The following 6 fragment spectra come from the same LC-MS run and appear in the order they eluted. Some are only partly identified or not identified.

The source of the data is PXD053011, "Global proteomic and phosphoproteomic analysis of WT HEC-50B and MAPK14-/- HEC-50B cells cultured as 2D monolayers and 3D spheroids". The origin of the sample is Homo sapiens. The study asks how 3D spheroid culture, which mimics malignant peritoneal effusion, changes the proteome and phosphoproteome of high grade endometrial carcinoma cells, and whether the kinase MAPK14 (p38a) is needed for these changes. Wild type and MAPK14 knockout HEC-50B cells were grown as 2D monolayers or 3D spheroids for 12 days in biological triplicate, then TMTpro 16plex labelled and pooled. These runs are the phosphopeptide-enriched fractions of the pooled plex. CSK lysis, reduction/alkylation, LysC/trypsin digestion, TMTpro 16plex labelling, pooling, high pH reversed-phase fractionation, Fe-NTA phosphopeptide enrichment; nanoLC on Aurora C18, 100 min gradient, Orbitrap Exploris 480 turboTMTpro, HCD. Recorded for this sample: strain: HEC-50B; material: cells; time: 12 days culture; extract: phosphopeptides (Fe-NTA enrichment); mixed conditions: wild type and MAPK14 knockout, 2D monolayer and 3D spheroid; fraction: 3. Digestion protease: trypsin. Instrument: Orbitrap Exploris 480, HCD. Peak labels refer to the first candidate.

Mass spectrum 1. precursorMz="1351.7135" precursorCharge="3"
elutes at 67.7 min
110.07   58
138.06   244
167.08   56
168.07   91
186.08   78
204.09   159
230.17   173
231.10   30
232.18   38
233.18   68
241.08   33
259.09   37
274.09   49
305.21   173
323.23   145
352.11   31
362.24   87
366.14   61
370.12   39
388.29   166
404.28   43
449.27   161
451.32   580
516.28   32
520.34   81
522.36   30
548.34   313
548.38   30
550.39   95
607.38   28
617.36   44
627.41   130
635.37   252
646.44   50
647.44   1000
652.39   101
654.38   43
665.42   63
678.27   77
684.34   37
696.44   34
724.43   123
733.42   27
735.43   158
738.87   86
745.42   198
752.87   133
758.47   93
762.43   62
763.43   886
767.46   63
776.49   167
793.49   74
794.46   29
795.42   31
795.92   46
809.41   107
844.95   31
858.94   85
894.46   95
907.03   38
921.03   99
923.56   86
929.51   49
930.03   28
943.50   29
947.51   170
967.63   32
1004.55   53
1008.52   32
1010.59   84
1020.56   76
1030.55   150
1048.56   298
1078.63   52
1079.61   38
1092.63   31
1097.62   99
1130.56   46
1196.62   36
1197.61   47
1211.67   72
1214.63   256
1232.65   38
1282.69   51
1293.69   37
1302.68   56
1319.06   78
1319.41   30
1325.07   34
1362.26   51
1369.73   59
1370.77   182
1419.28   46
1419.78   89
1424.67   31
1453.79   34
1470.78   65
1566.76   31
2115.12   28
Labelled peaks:
| m/z | ion |
|---|---|
| 647.44 | y3 |
| 763.43 | b5 |
| 451.32 | y1 |
| 548.34 | b3 |
| 1048.56 | b8 |
| 1214.63 | b10-98 |
| 635.37 | b4 |
| 745.42 | b5-18 |
| 1370.77 | y20^2+ |
| 305.21 | tag ion |
| 947.51 | b7 |
| 776.49 | y4 |
| 449.27 | b2 |
| 735.43 | a5 |
| 1030.55 | b8-18 |
| 627.41 | int PPK(+304.21) |
| 921.03 | b13-98^2+ |
| 1097.62 | y7 |
| 550.39 | y2 |
| 758.47 | y4-18 |
| 362.24 | b1 |
| 923.56 | y5 |
| 1010.59 | y6 |
| 520.34 | a3 |
| 1020.56 | a8 |
| 1211.67 | y8 |
| 1470.78 | y11 |
| 1369.73 | y10 |
| 1282.69 | y9 |
| 929.51 | b7-18 |
| 617.36 | b4-18 |
| 1079.61 | y7-18 |
| 1453.79 | y22-98^2+ |
| 516.28 | int PTGIF |
| 607.38 | a4 |
Proposed sequence: (+304.21)-GSVSQPSTPS(+79.97)PPK(+304.21)PTGIFQTSANSSFEPVK(+304.21) via the M+1 peak
Assignment confidence: 98%
Intensity explained: 61% | Bonds covered: 19 of 29 | Source protein: Protein transport protein Sec16A (SEC16A, O15027) | Protein positions: 586-615

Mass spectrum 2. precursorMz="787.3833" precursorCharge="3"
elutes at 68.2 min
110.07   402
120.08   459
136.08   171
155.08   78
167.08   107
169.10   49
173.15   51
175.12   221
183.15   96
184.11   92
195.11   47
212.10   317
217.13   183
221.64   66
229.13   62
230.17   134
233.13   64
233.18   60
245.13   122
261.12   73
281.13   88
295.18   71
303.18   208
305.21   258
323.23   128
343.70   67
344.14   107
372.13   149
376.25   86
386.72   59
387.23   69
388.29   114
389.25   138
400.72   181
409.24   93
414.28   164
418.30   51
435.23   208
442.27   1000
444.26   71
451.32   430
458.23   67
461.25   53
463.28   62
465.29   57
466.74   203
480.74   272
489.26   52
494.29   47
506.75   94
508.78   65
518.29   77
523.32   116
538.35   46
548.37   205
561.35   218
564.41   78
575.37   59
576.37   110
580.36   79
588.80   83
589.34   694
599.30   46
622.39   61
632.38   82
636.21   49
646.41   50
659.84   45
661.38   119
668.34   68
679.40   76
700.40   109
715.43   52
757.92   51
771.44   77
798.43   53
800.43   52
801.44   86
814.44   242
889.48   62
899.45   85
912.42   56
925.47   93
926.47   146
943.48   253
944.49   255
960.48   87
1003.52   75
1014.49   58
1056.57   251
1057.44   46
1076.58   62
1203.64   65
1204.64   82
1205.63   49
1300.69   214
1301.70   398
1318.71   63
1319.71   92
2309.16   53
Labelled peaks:
| m/z | ion |
|---|---|
| 442.27 | b1 |
| 589.34 | b2 |
| 120.08 | imm F |
| 110.07 | imm H |
| 1301.70 | y11-98 isotope |
| 212.10 | int PN |
| 480.74 | b5^2+ |
| 305.21 | tag ion |
| 944.49 | y8-98 isotope |
| 943.48 | y8-98 |
| 1056.57 | y9-98 |
| 814.44 | y7-98 |
| 175.12 | y1 |
| 561.35 | a2 |
| 1300.69 | y11-98 |
| 217.13 | int FP-28 |
| 400.72 | b4^2+ |
| 414.28 | a1 |
| 372.13 | int PNC(+57.02) |
| 389.25 | y3 |
| 245.13 | int FP |
| 700.40 | y6-98 |
| 184.11 | int PN-28 |
| 960.48 | b5 |
| 801.44 | b4 isotope |
| 1204.64 | y10-98 isotope |
| 518.29 | y4 |
| 295.18 | b2^2+ |
| 343.70 | b3^2+ |
| 221.64 | b1^2+ |
| 1203.64 | y10-98 |
| 912.42 | y7 |
| 800.43 | b4 |
Proposed sequence: (+304.21)-HFPNC(+57.02)PFLENS(+79.97)LETLR via the M+2 peak
Assignment confidence: 99%
Intensity explained: 55% | Bonds covered: 9 of 15 | Source protein: Baculoviral IAP repeat-containing protein 2 (BIRC2, Q13490) | Protein positions: 243-258

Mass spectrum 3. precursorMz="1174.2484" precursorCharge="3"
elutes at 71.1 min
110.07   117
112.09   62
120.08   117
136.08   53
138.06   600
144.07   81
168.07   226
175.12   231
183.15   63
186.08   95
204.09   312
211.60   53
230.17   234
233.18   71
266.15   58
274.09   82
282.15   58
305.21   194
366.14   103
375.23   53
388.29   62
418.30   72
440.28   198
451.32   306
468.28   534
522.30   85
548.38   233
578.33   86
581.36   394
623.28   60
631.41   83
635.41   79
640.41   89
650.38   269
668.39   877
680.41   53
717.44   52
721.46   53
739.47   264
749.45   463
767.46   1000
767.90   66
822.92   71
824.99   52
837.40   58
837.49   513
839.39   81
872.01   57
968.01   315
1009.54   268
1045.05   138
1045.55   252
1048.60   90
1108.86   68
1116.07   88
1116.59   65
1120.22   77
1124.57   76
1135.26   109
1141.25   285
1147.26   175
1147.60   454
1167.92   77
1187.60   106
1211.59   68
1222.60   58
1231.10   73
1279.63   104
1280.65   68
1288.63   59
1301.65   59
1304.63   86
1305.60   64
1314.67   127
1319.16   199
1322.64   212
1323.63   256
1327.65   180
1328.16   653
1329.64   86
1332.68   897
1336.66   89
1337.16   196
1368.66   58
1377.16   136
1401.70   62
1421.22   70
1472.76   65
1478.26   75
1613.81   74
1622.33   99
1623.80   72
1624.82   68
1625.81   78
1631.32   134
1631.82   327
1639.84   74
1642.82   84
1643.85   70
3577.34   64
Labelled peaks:
| m/z | ion |
|---|---|
| 767.46 | b4 |
| 1332.68 | y12 |
| 668.39 | b3 |
| 1328.16 | y25-98^2+ isotope |
| 468.28 | b1 |
| 837.49 | y7 |
| 749.45 | b4-18 |
| 581.36 | b2 |
| 650.38 | b3-18 |
| 1009.54 | y9 |
| 739.47 | a4 |
| 1045.55 | b17-98^2+ isotope |
| 175.12 | y1 |
| 440.28 | a1 |
| 305.21 | tag ion |
| 1327.65 | y25-98^2+ |
| 1045.05 | b17-98^2+ |
| 1314.67 | y12-18 |
| 120.08 | imm F |
| 1048.60 | b7 |
| 640.41 | a3 |
| 522.30 | y4 |
| 1167.92 | p-17^3+ |
| 822.92 | y15-98^2+ |
| 112.09 | imm R-17 |
| 1401.70 | y13-98 |
| 282.15 | int PPS |
| 375.23 | y3 |
| 136.08 | imm Y |
Proposed sequence: (+304.21)-YLSVPPSPNISTSESRS(+79.97)PPEGDTTLFLSR via the M+2 peak
Assignment confidence: 80%
Alternative assignments: anything else [20%]

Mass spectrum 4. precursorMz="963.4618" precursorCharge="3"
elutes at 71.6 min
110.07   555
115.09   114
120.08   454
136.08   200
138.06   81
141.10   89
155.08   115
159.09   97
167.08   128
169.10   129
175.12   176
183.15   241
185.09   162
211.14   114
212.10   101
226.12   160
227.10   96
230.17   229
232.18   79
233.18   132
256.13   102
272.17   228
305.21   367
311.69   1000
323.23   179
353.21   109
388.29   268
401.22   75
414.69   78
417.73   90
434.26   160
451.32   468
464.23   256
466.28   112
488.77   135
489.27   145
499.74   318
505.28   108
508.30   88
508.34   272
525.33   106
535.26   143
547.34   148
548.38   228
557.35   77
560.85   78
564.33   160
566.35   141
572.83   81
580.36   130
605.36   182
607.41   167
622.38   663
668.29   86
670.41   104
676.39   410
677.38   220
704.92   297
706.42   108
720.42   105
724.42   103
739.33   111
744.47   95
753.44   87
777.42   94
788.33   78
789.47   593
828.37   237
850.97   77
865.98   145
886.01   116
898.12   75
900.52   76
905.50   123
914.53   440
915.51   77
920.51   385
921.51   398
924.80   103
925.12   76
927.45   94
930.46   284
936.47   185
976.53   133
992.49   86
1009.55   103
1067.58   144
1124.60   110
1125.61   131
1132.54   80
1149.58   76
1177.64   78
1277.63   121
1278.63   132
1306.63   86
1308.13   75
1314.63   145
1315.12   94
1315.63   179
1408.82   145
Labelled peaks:
| m/z | ion |
|---|---|
| 311.69 | y5^2+ |
| 622.38 | y5 |
| 789.47 | b4 |
| 120.08 | imm F |
| 676.39 | b3 |
| 921.51 | b5 isotope |
| 920.51 | b5 |
| 305.21 | tag ion |
| 272.17 | y2 |
| 605.36 | y5-17 |
| 175.12 | y1 |
| 434.26 | b1 |
| 547.34 | b2 |
| 489.27 | y9-98^2+ isotope |
| 1067.58 | b6 |
| 488.77 | y9-98^2+ |
| 976.53 | y9-98 |
| 1278.63 | y12-98 isotope |
| 1125.61 | b7 isotope |
| 905.50 | y8-98 |
| 1277.63 | y12-98 |
| 1124.60 | b7 |
| 353.21 | y6-98^2+ |
| 525.33 | y4 |
| 417.73 | y7-98^2+ |
| 508.30 | y4-17 |
Proposed sequence: (+304.21)-ELELMFGC(+57.02)QVEGDAAET(+79.97)PPRPR via the M+2 peak
Assignment confidence: 98%
Intensity explained: 38% | Bonds covered: 11 of 21 | Source protein: Dual specificity mitogen-activated protein kinase kinase 1 (MAP2K1, Q02750) | Protein positions: 270-291

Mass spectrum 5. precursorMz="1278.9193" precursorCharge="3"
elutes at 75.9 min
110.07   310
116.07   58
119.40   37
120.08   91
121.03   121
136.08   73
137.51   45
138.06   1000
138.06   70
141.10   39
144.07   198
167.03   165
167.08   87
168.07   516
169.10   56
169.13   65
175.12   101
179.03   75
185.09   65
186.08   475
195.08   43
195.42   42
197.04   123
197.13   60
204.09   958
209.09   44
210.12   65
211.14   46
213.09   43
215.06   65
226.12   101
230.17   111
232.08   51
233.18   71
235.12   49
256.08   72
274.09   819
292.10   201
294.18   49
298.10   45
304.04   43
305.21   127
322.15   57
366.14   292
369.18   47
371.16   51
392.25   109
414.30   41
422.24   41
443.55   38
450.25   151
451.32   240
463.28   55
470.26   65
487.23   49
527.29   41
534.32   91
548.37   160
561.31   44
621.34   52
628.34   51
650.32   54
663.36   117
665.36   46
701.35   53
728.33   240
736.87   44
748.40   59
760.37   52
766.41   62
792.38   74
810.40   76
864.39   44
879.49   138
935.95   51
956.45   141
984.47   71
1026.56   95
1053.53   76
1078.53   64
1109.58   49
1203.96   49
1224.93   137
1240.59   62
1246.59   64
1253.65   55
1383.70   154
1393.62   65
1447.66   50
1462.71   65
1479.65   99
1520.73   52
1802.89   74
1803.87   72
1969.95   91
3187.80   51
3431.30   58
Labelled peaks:
| m/z | ion |
|---|---|
| 110.07 | imm H |
| 728.33 | y5 |
| 450.25 | y3 |
| 956.45 | y7 |
| 305.21 | tag ion |
| 663.36 | b4 |
| 392.25 | b1 |
| 175.12 | y1 |
| 1479.65 | y12 |
| 534.32 | b3 |
| 120.08 | imm F |
| 810.40 | b5 |
| 136.08 | imm Y |
| 1393.62 | y24-18^2+ |
| 463.28 | b2 |
Proposed sequence: (+304.21)-SAAEM(+15.99)YGS(+79.97)VTEHPSPSPLLSSSFDLDYDFQR via the M+1 peak
Assignment confidence: 45%
Alternative assignments: (+304.21)-SAAEM(+15.99)YGSVTEHPSPS(+79.97)PLLSSSFDLDYDFQR via the M+1 peak [15%]; (+304.21)-SAAEM(+15.99)YGSVTEHPS(+79.97)PSPLLSSSFDLDYDFQR via the M+1 peak [15%]; (+304.21)-SAAEM(+15.99)Y(+79.97)GSVTEHPSPSPLLSSSFDLDYDFQR via the M+1 peak [5%]; anything else [20%]
Source protein: Heterogeneous nuclear ribonucleoproteins C1/C2 (HNRNPC, P07910) | Protein positions: 100-130

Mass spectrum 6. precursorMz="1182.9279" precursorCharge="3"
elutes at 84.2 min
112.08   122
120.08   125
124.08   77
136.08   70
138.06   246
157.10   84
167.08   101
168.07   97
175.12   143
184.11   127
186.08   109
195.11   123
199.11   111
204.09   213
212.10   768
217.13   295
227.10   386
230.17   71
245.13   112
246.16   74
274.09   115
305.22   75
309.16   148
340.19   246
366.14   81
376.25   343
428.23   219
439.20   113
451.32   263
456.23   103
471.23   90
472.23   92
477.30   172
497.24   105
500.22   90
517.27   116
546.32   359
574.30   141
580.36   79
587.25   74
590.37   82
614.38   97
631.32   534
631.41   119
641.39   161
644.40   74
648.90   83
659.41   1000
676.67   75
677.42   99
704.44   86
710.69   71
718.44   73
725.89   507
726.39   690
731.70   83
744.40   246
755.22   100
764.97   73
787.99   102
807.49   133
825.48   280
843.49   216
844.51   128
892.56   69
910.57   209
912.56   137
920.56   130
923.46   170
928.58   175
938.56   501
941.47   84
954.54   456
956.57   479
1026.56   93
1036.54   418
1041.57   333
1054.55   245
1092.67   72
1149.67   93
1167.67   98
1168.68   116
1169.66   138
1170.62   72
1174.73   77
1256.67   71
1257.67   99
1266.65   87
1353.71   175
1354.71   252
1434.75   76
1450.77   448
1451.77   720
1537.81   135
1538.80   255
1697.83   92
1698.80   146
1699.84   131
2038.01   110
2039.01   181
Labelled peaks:
| m/z | ion |
|---|---|
| 659.41 | b4-98 |
| 212.10 | int PN |
| 1451.77 | y15 isotope |
| 726.39 | y8-18 |
| 631.32 | y7 |
| 725.89 | y15^2+ |
| 956.57 | b7-98 |
| 954.54 | y10 |
| 1450.77 | y15 |
| 1036.54 | b7-18 |
| 227.10 | int PE |
| 546.32 | b3-98 |
| 376.25 | b1 |
| 1041.57 | y11 |
| 217.13 | int PF-28 |
| 1538.80 | y16 isotope |
| 1354.71 | y14 isotope |
| 340.19 | int PEL |
| 744.40 | y8 |
| 1054.55 | b7 |
| 843.49 | b6-98 |
| 1353.71 | y14 |
| 477.30 | b2 |
| 923.46 | b6-18 |
| 309.16 | int PNP |
| 175.12 | y1 |
| 574.30 | y6 |
| 1537.81 | y16 |
| 184.11 | int PN-28 |
| 120.08 | imm F |
| 195.11 | int PP |
| 1168.68 | b9-98 isotope |
| 517.27 | y5 |
| 245.13 | int PF |
| 199.11 | int PE-28 |
| 497.24 | int PPSQS |
| 456.23 | int PNPF |
| 1257.67 | y13 isotope |
| 1167.67 | b9-98 |
| 1026.56 | a7 |
| 1697.83 | y17 |
| 500.22 | int PELC(+57.02) |
| 471.23 | int PFPE |
| 941.47 | b6 |
| 305.22 | tag ion |
| 587.25 | int PELC(+57.02)S |
| 246.16 | y2 |
| 1256.67 | y13 |
Proposed sequence: (+304.21)-ATS(+79.97)LPSIPNPFPELC(+57.02)SPPSQSPILGGPSSAR via the M+1 peak
Assignment confidence: 95%
Intensity explained: 65% | Bonds covered: 17 of 30 | Source protein: Growth factor receptor-bound protein 7 (GRB7, Q14451) | Protein positions: 61-91